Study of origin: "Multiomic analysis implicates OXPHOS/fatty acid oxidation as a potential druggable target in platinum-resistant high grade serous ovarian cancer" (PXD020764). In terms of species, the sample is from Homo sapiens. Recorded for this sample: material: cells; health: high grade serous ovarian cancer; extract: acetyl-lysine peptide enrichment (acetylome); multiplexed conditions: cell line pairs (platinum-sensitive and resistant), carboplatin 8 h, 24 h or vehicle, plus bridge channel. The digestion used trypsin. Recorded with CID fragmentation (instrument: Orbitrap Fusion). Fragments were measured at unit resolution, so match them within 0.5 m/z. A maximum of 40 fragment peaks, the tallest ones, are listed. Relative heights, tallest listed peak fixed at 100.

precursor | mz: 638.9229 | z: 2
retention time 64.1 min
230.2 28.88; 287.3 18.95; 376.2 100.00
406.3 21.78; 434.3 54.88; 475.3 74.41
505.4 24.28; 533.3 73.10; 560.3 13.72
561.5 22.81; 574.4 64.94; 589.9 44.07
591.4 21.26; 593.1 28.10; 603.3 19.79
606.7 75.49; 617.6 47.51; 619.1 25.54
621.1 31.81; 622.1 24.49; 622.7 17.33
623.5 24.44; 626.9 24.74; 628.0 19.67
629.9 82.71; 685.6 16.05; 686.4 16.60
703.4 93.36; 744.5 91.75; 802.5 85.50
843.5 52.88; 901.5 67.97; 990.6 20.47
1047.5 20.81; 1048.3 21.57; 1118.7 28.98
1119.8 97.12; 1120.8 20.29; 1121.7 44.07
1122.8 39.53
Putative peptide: [TMT6plex]-GFVK[Acetyl]VVK[TMT6plex]
Chance of being right: 0.99
Competing matches: none in contention
Calculated mass: 1275.8320 Da
Precursor error: -0.6 ppm
Backbone bonds with an ion: 6 of 6
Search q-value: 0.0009
Species: Homo sapiens
Order not fixed by the main ion series: none
Fragment annotation: 287.3 b1; 376.2 y1; 406.3 a2; 434.3 b2; 475.3 y2; 505.4 a3; 533.3 b3; 574.4 y3; 629.9 precursor-H2O^2; 686.4 b4-NH3; 703.4 b4; 744.5 y4; 802.5 b5; 843.5 y5; 901.5 b6; 990.6 y6